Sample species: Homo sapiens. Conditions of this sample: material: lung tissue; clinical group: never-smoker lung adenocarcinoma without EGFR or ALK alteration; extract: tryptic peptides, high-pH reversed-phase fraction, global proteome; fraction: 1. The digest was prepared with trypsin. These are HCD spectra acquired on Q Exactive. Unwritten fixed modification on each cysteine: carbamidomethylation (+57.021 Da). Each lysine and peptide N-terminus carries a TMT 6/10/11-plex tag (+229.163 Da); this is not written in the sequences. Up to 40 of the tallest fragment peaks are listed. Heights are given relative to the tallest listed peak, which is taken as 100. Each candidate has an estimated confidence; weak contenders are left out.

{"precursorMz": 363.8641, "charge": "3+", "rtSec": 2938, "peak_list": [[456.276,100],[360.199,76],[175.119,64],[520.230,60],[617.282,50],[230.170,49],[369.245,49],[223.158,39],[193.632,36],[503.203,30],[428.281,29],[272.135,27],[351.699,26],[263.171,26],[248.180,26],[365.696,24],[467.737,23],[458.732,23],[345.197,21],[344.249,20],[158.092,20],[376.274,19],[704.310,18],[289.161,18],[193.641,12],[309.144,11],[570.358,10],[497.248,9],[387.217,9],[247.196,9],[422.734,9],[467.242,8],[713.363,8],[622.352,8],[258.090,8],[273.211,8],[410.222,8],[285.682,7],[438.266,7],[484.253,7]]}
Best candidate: RSPCANR
Probability correct: 99%
Lower-ranked matches: none in contention
Modifications: only the fixed ones | Molecular formula: C40[13C]4H77N16[15N]O13S | Precursor error: -0.7 ppm | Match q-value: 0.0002 | Taxon: Homo sapiens | Precursor neutral mass: 1088.570 Da
Peaks accounted for: 158.092 (y1-17), 175.119 (y1), 193.641 (b1(2+)), 230.170 (whole tag), 258.090 (PC internal), 272.135 (y2-17), 285.682 (b3(2+)), 289.161 (y2), 309.144 (y5(2+)), 360.199 (y3), 365.696 (b4(2+)), 456.276 (b2-17), 503.203 (y4-17), 520.230 (y4), 570.358 (b3), 617.282 (y5), 704.310 (y6), 713.363 (b4-17)